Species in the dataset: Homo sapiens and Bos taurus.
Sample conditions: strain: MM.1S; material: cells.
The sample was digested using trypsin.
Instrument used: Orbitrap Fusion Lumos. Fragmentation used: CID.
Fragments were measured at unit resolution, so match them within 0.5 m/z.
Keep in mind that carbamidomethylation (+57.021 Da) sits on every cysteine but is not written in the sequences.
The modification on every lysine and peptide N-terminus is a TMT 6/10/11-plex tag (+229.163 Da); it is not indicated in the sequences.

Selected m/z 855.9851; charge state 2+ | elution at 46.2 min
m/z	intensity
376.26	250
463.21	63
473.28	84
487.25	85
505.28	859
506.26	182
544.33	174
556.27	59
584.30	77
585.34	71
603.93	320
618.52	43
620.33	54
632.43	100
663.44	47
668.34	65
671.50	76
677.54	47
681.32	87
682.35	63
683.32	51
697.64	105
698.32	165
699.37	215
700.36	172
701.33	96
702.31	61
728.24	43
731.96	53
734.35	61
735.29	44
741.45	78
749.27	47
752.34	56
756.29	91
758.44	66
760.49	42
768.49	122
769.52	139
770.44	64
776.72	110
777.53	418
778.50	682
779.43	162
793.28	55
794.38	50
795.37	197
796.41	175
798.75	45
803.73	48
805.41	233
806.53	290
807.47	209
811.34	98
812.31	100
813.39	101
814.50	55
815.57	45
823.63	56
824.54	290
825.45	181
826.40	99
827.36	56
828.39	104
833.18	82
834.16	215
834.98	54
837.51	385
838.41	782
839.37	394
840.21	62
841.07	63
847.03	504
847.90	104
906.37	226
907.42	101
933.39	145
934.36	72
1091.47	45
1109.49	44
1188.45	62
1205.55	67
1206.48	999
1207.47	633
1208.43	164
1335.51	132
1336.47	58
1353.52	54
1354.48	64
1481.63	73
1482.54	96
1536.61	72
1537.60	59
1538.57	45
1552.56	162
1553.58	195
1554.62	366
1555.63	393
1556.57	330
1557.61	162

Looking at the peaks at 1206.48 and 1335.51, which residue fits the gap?
A difference of 129.03 is observed; it matches glutamate (E), residue mass 129.04.

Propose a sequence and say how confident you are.
* SMKGAGTDEK [98%]

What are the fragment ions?
376.26 [y1 +K]; 505.28 [y2 +E]; 620.33 [y3 +D]; 778.50 [y5 +GT]; 906.37 [y7 +GA]; 632.43 [y8^2 +K]; 698.32 [y9^2 +M]; 805.41 [b3 +SMK]; 933.39 [b5 +GA]; 1091.47 [b7 +GT]; 1206.48 [b8 +D]; 603.93 [b8^2]; 1335.51 [b9 +E]; 487.25 [y2-H2O]; 777.53 [a3]; 847.03 [parent-H2O^2]; 506.26 [y2 iso1]; 779.43 [y5 iso1]; 907.42 [y7 iso1]; 934.36 [b5 iso1]; 1207.47 [b8 iso1]; 1336.47 [b9 iso1]